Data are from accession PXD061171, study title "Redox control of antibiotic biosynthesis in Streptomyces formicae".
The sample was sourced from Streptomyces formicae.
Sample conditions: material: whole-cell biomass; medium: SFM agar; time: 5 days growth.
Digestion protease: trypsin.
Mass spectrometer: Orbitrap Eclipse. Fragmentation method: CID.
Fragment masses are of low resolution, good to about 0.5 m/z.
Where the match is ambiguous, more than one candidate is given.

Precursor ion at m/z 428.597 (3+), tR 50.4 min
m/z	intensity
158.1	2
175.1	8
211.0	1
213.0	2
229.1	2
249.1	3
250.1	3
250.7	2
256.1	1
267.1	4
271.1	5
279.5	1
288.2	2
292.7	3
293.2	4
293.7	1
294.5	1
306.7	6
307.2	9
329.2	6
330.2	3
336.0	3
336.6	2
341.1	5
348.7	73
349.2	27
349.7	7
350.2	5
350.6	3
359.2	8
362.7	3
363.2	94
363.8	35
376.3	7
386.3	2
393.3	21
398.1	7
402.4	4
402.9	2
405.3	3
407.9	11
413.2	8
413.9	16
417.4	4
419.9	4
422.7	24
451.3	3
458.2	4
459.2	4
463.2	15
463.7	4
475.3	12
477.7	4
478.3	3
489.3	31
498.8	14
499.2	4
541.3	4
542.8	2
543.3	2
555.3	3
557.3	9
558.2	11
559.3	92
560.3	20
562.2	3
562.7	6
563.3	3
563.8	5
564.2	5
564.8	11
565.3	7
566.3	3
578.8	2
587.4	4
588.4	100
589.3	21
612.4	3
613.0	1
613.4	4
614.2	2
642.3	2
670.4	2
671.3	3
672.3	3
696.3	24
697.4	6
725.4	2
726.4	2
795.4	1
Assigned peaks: 175.1 (y1), 359.2 (y3), 559.3 (y5), 696.3 (y6), 348.7 (y6++), 795.4 (y7), 376.3 (b1), 489.3 (b2), 588.4 (b3), 725.4 (b4), 363.2 (b4++), 463.2 (b6++), 498.8 (b7++), 555.3 (b8++), 158.1 (y1-NH3), 422.7 (precursor-H2O+++), 560.3 (y5 iso1), 589.3 (b3 iso1), 697.4 (y6 iso1)
Candidates:
1) [TMTpro]-AIVHEAALR (99%)
Modified residues: a TMTpro tag on the N-terminus
Share of listed intensity explained: 60%
Bond coverage: 7 of 8
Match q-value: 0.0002
Source protein: HigA protein (Antitoxin to HigB) (KY5_5074c, A0A291QER0)
Position in protein: 170-178
Taxon: Streptomyces formicae
Neutral mass: 1282.769 Da